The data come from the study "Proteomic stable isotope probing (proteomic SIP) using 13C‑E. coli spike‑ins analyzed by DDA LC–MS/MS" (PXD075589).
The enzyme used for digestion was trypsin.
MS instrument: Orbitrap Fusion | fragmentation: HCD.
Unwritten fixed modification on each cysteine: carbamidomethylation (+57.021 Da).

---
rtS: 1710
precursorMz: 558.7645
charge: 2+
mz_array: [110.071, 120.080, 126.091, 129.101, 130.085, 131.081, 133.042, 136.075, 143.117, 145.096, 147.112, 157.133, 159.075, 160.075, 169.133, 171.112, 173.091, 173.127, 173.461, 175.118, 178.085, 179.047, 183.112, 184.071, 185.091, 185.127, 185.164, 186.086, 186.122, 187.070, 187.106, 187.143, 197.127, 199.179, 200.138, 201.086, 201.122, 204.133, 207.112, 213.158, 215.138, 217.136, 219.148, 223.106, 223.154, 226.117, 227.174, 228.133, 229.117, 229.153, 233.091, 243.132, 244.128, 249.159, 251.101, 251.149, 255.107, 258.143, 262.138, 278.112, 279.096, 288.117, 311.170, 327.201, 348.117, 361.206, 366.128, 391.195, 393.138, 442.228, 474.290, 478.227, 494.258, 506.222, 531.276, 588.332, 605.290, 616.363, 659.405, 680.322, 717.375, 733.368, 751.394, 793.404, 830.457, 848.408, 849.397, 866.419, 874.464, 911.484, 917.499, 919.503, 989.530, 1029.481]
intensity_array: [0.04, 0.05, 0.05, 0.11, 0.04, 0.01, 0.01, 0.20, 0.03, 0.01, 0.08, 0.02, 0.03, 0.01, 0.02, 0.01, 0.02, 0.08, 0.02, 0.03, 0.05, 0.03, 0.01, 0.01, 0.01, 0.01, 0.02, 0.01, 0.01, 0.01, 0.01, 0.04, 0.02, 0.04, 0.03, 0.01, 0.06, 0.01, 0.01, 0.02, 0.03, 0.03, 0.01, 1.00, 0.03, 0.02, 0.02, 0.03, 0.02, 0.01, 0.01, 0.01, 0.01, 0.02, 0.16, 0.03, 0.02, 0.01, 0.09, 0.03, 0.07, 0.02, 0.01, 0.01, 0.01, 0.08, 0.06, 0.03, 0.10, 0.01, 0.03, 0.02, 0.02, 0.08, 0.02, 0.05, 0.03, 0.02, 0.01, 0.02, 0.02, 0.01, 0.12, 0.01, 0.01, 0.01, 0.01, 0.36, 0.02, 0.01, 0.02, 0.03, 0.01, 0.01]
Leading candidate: SYDYNLVDK
Conf.: 0.99
Error: +0.8 ppm
Cleavages seen: 8 of 8
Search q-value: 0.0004
Residues whose order the peaks leave open: none
Assignments:
147.112: y1
262.138: y2
361.206: y3
474.290: y4
588.332: y5
751.394: y6
866.419: y7
1029.481: y8
251.101: b2
366.128: b3
129.101: y1-H2O
130.085: y1-NH3
244.128: y2-H2O
848.408: y7-H2O
849.397: y7-NH3
233.091: b2-H2O
348.117: b3-H2O
223.106: a2
185.164: LV-CO internal
200.138: NL-CO internal
213.158: LV internal
228.133: NL internal
278.112: YN internal
279.096: YD internal
327.201: NLV internal
391.195: YNL internal
393.138: DYN internal
442.228: NLVD internal
506.222: DYNL internal
136.075: immonium Y